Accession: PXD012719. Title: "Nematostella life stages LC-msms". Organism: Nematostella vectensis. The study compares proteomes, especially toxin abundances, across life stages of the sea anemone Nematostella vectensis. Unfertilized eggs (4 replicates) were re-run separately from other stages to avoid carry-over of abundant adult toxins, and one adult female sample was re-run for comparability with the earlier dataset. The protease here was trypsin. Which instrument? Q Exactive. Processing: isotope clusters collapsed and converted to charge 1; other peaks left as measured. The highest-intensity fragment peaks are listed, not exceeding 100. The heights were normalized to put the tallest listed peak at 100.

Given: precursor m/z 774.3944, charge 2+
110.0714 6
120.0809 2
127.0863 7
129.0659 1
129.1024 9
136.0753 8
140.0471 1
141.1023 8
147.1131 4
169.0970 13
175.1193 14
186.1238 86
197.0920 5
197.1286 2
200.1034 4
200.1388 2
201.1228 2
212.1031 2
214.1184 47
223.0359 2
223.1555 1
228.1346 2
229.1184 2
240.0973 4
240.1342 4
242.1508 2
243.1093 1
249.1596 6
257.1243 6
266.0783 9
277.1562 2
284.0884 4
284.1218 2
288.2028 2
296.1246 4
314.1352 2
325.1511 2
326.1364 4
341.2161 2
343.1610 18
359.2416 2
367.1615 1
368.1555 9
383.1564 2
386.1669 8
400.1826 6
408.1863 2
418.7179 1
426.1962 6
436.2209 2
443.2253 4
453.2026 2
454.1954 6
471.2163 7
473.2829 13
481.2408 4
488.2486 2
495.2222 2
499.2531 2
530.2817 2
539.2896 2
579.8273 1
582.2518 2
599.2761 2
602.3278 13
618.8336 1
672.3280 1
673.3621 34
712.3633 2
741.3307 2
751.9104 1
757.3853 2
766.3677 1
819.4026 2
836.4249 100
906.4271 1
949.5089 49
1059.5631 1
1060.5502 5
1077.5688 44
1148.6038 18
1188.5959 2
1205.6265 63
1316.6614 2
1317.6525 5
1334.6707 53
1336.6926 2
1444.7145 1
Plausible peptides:
1. NVEGAQIYAENAIR [0.99]
PTMs: none
Molecular formula: C66H106N20O23
Monoisotopic mass: 1546.7740 Da
Precursor mass error: +0.2 ppm
Matched intensity: 83%
Source protein: Charged multivesicular body protein 1a (NEMVEDRAFT_v1g173335, A7SQW1)
Position in protein: 44-57
Organism: Nematostella vectensis
Order taken from the database: N1-V2
Assignments: {"175.1193": "y1 +R", "288.2028": "y2 +I", "359.2416": "y3 +A", "473.2829": "y4 +N", "602.3278": "y5 +E", "673.3621": "y6 +A", "836.4249": "y7 +Y", "418.7179": "y7++", "949.5089": "y8 +I", "1077.5688": "y9 +Q", "539.2896": "y9++", "1148.6038": "y10 +A", "1205.6265": "y11 +G", "1334.6707": "y12 +E", "214.1184": "b2 +NV", "343.1610": "b3 +E", "400.1826": "b4 +G", "471.2163": "b5 +A", "599.2761": "b6 +Q", "712.3633": "b7 +I", "819.4026": "y7-NH3", "1059.5631": "y9-H2O", "1060.5502": "y9-NH3", "530.2817": "y9-H2O++", "1188.5959": "y11-NH3", "1316.6614": "y12-H2O", "1317.6525": "y12-NH3", "197.0920": "b2-NH3", "325.1511": "b3-H2O", "326.1364": "b3-NH3", "383.1564": "b4-NH3", "454.1954": "b5-NH3", "582.2518": "b6-NH3", "186.1238": "a2", "443.2253": "a5", "129.0659": "int. GA", "200.1034": "int. AQ", "201.1228": "int. VE-CO", "229.1184": "int. VE", "242.1508": "int. QI", "249.1596": "int. IY-CO", "257.1243": "int. GAQ", "277.1562": "int. IY", "386.1669": "int. EGAQ", "136.0753": "imm Y"}